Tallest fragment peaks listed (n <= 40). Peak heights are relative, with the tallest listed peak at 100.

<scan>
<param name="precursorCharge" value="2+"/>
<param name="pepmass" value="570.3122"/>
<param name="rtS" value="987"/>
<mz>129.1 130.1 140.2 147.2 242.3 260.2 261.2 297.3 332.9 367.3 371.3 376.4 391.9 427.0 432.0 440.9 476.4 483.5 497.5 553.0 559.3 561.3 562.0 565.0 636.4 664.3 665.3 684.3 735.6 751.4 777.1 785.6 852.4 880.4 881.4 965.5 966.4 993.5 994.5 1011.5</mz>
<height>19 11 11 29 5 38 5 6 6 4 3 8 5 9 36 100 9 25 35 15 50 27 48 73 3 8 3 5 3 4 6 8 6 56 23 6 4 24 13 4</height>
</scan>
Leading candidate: REGIHASEIK (very high, 99%)
Formula: C48H82N16O16 | Calculated monoisotopic mass: 1138.6095 Da | Mass error: +0.3 ppm | Explained intensity: 60% | Bonds covered: 6 of 9 | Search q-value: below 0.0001 | Protein: Serine/threonine-protein kinase MRCK alpha (Cdc42bpa, Q3UU96) | Protein positions: 707-716 | Organism: Mus musculus
Identified fragments: [(147.2, "y1"), (260.2, "y2"), (476.4, "y4"), (684.3, "y6"), (297.3, "b5++"), (664.3, "b6"), (751.4, "b7"), (376.4, "b7++"), (880.4, "b8"), (440.9, "b8++"), (993.5, "b9"), (497.5, "b9++"), (242.3, "y2-H2O"), (371.3, "y3-H2O"), (483.5, "y9-H2O++"), (636.4, "a6"), (852.4, "a8"), (129.1, "a1 or y1-H2O"), (561.3, "precursor-H2O++"), (665.3, "b6 13C"), (881.4, "b8 13C"), (994.5, "b9 13C")]

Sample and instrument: Sample origin: Mus musculus. The sample: strain: Swiss; material: brain synaptic membrane fraction; time: postnatal day 15; extract: immunoprecipitation, on-bead tryptic digest. Proteolytic enzyme: trypsin. For these measurements the instrument was Orbitrap Fusion Lumos and fragmentation was done by HCD. Fragment m/z values are accurate only to about 0.5.